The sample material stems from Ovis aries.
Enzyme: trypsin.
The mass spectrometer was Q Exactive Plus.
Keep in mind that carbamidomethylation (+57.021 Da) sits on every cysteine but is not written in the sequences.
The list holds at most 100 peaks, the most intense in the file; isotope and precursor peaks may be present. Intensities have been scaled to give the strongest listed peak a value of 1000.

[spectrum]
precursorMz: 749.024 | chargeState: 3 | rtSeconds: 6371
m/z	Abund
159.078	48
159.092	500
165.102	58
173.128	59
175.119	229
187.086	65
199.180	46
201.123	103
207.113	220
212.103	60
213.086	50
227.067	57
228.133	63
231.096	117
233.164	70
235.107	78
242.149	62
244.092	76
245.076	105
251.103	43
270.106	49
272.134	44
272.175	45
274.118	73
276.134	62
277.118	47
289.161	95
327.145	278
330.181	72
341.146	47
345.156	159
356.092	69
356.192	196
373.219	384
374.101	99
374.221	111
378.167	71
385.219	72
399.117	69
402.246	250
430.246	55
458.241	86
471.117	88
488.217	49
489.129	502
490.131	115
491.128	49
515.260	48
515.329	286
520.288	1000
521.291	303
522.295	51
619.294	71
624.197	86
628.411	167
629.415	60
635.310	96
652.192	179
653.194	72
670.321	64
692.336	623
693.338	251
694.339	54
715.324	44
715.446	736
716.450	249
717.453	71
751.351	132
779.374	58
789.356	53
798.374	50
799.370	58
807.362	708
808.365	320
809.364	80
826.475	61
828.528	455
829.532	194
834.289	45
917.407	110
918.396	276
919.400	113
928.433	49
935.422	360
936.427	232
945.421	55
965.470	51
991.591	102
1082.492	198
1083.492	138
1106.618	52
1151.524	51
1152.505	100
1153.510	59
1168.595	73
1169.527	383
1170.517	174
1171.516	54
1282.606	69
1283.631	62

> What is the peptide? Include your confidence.
* ASWLQTEFLSFQDGDFPTR (0.99)

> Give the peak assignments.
[(520.288, "y_4"), (807.362, "y_7"), (692.336, "y_6"), (159.092, "immonium W"), (373.219, "y_3"), (1169.527, "y_10"), (935.422, "y_8"), (808.365, "y_7 isotope"), (521.291, "y_4 isotope"), (327.145, "b_3-H2O"), (918.396, "y_8-NH3"), (693.338, "y_6 isotope"), (936.427, "y_8 isotope"), (175.119, "y_1"), (207.113, "internal-SF-CO"), (1082.492, "y_9"), (356.192, "y_3-NH3"), (345.156, "b_3"), (1083.492, "y_9 isotope"), (231.096, "internal-TE"), (919.400, "y_8-NH3 isotope"), (374.221, "y_3 isotope"), (917.407, "y_8-H2O"), (201.123, "internal-LS"), (1152.505, "y_10-NH3"), (635.310, "y_5"), (458.241, "b_4"), (809.364, "y_7 2nd isotope"), (235.107, "internal-SF"), (244.092, "internal-QD"), (274.118, "internal-SW"), (378.167, "internal-TEF"), (1282.606, "y_11"), (670.321, "b_6-NH3"), (242.149, "internal-LQ"), (276.134, "internal-FQ"), (173.128, "internal-LS-CO"), (1153.510, "y_10-NH3 isotope"), (799.370, "b_7-NH3"), (430.246, "a_4"), (694.339, "y_6 2nd isotope"), (789.356, "y_7-H2O"), (522.295, "y_4 2nd isotope"), (213.086, "internal-TE-H2O"), (798.374, "b_7-H2O"), (159.078, "b_2"), (515.260, "internal-SWLQ"), (277.118, "internal-EF")]

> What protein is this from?
Acrosin-binding protein (JEQ12_015028, A0A836D5L5), residues 674 to 692 (shared; other genes: 1).

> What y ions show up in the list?
y1, y3, y4, y5, y6, y7, y8, y9, y10 and y11.

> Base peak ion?
The signal at m/z 520.288 is annotated y_4: the last 4 residues (FPTR), charge 1+.

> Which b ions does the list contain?
b2, b3 and b4.